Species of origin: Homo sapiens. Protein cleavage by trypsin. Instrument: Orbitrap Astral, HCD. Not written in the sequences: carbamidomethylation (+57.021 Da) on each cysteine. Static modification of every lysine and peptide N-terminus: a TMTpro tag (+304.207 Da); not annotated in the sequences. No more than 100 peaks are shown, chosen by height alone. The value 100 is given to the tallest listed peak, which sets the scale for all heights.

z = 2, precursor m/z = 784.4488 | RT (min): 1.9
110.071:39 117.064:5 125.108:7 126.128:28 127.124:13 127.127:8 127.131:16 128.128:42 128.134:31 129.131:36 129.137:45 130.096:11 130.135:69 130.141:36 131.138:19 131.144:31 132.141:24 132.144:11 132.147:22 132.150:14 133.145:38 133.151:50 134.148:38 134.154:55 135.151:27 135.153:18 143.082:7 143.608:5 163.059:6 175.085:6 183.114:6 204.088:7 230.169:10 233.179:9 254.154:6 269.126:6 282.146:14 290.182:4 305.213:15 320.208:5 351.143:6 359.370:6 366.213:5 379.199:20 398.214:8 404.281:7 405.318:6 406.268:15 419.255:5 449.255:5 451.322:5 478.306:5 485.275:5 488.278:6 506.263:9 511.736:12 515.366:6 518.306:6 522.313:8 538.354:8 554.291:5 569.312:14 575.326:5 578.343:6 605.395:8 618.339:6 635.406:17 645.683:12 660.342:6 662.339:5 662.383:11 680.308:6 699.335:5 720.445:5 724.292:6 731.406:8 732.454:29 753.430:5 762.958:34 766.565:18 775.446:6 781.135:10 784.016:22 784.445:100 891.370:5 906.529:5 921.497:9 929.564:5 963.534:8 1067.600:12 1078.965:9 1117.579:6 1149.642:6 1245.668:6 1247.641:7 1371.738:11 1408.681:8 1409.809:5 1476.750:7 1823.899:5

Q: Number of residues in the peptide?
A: Residues: 10.

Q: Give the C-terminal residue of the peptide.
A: It is lysine (K).

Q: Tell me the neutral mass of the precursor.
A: The value is 1566.883 Da, the product of (m/z − 1.00728) and 2.

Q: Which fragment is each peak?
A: 126.128 = reporter | 127.124 = reporter | 127.127 = reporter | 127.131 = reporter | 128.128 = reporter | 128.134 = reporter | 129.131 = reporter | 129.137 = reporter | 130.135 = reporter | 130.141 = reporter | 131.138 = reporter | 131.144 = reporter | 132.141 = reporter | 132.144 = reporter | 132.147 = reporter | 132.150 = reporter | 133.145 = reporter | 133.151 = reporter | 134.148 = reporter | 134.154 = reporter | 135.151 = reporter | 135.153 = reporter | 305.213 = intact tag | 419.255 = b1 | 451.322 = y1 | 488.278 = b2-H2O | 538.354 = y2 | 575.326 = y9(2+) | 635.406 = y3 | 662.383 = b4 | 731.406 = b5-H2O | 732.454 = y4 | 775.446 = p-H2O(2+) | 906.529 = y6 | 963.534 = y7 | 1117.579 = b9 | 1149.642 = y9

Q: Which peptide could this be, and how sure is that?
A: NSVGSSPPSK (99%)

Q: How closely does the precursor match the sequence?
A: The theoretical m/z is 784.4504, which gives an error of -2.1 ppm.